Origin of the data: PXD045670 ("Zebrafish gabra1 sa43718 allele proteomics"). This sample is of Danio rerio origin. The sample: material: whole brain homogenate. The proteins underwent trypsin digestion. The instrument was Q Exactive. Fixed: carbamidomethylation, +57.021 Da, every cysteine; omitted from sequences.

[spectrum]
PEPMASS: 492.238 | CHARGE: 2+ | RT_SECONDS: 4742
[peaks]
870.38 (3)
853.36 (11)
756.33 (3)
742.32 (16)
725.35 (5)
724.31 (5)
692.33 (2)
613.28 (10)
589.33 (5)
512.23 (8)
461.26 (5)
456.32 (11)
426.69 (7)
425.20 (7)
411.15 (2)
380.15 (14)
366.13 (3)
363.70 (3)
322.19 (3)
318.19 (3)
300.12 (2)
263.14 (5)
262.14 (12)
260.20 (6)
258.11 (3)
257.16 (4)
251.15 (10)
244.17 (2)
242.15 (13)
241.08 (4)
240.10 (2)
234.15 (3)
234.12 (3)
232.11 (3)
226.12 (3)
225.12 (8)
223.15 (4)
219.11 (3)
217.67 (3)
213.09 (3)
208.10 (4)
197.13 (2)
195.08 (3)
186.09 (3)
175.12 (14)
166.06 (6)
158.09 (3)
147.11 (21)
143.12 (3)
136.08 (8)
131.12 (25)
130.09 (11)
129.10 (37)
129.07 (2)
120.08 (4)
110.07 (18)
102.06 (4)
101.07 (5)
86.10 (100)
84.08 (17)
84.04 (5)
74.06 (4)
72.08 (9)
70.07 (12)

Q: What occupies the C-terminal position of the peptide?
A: It is lysine (K).

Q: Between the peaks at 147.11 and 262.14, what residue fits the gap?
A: The gap amounts to 115.03; the matching residue is aspartate (D) at residue mass 115.03.

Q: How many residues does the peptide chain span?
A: It has 8 residues.

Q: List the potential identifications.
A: LQETSYDK - 99%

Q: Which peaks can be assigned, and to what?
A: 147.11 (y1 +K), 262.14 (y2 +D), 425.20 (y3 +Y), 512.23 (y4 +S), 613.28 (y5 +T), 742.32 (y6 +E), 870.38 (y7 +Q), 242.15 (b2 +LQ), 129.10 (y1-H2O), 130.09 (y1-NH3), 724.31 (y6-H2O), 853.36 (y7-NH3), 426.69 (y7-H2O 2+), 225.12 (b2-NH3), 240.10 (QE-H2O internal), 258.11 (QE internal), 366.13 (SYD internal), 74.06 (imm. T), 84.04 (imm. E-H2O), 84.08 (imm. K-NH3), 86.10 (imm. L/I), 101.07 (imm. Q), 102.06 (imm. E), 136.08 (imm. Y)